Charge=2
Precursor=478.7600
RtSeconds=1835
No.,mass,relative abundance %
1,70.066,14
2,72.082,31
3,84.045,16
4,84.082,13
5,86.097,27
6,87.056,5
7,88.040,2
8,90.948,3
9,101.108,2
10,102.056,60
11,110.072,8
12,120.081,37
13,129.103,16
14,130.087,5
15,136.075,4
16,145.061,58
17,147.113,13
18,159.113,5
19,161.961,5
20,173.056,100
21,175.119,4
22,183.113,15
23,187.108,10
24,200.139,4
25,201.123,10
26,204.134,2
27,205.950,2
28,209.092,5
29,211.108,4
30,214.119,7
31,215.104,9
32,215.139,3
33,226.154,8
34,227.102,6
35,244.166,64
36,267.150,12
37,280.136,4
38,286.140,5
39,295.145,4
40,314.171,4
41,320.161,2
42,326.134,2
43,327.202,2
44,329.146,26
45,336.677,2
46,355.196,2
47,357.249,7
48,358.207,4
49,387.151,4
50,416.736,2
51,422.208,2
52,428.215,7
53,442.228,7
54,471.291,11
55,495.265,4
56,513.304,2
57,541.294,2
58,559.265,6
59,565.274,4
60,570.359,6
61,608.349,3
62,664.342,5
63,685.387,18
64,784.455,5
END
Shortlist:
1) [Carbamyl]-EVDVNLPK | very likely, 90%
Elemental formula: C41H69N11O15
Monoisotopic mass: 955.4975 Da
Precursor error: +8.3 ppm
Bonds covered: 7 of 7
From protein: Neuroblast differentiation-associated protein AHNAK (AHNAK, Q09666)
Protein's organism: Homo sapiens
Observed mass: 955.505 Da
Residues the ladder does not order: none
Ions assigned:
m/z 70.066: immonium P
m/z 72.082: immonium V
m/z 84.045: immonium E-H2O
m/z 84.082: immonium K-NH3
m/z 86.097: immonium L/I
m/z 87.056: immonium N
m/z 88.040: immonium D
m/z 101.108: immonium K
m/z 102.056: immonium E
m/z 129.103: y1-H2O
m/z 130.087: y1-NH3
m/z 145.061: a1
m/z 147.113: y1
m/z 173.056: b1
m/z 187.108: internal-VD-CO
m/z 214.119: internal-VN
m/z 215.104: internal-VD
m/z 226.154: y2-H2O
m/z 244.166: y2
m/z 314.171: internal-VDV
m/z 327.202: internal-VNL
m/z 329.146: internal-DVN
m/z 357.249: y3
m/z 387.151: b3
m/z 428.215: internal-VDVN
m/z 442.228: internal-DVNL
m/z 471.291: y4
m/z 570.359: y5
m/z 685.387: y6
m/z 784.455: y7

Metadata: Species: Homo sapiens. The spectra were recorded with HCD fragmentation.